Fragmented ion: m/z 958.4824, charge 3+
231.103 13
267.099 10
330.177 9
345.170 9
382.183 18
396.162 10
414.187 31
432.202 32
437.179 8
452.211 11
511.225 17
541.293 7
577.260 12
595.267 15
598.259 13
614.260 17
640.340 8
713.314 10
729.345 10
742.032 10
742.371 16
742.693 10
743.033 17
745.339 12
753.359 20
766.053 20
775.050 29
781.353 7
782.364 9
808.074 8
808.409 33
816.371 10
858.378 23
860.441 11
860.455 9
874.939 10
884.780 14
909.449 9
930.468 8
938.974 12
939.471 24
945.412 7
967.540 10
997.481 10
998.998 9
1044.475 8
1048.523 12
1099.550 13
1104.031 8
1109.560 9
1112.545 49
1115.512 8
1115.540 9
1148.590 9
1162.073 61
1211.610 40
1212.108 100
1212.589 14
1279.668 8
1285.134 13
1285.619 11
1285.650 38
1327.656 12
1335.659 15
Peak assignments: 452.211 y4 | 997.481 y9 | 939.471 y17++ | 345.170 b3 +DTK | 432.202 b4 +S | 595.267 b5 +Y | 781.353 b6 +W | 909.449 b7 +K | 1109.560 b9 +SL | 1279.668 b11 +GI | 640.340 b11++ | 938.974 b16++ | 1112.545 b19++ +FAE | 1162.073 b20++ +V | 1211.610 b21++ +V | 1285.134 b22++ +F | 1335.659 b23++ +T | 1212.589 y21-H2O++ | 577.260 b5-H2O | 1148.590 b10-H2O | 930.468 b16-NH3++ | 1104.031 b19-NH3++ | 753.359 a6 | 382.183 int PFH | 437.179 int SYW | 511.225 int PFHE | 1212.108 b21++ isotope
Best candidate: DTKSYWKSLGISPFHEFAEVVFTAN, almost certain, 99%
Formula: C135H193N31O39
Calculated mass: 2872.4072 Da
Precursor mass error: +6.3 ppm
Explained intensity: 52%
Backbone bonds with an ion: 14 of 24
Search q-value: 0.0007
Residues the ladder does not order: D1-K3, G10-I11, S12-E16, F17-E19, A24-N25

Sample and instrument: The sample: organism: adeno-associated virus (recombinant vector); material: purified recombinant AAV vector preparation. For digestion, Asp-N was used. Instrument: timsTOF fleX MALDI-2.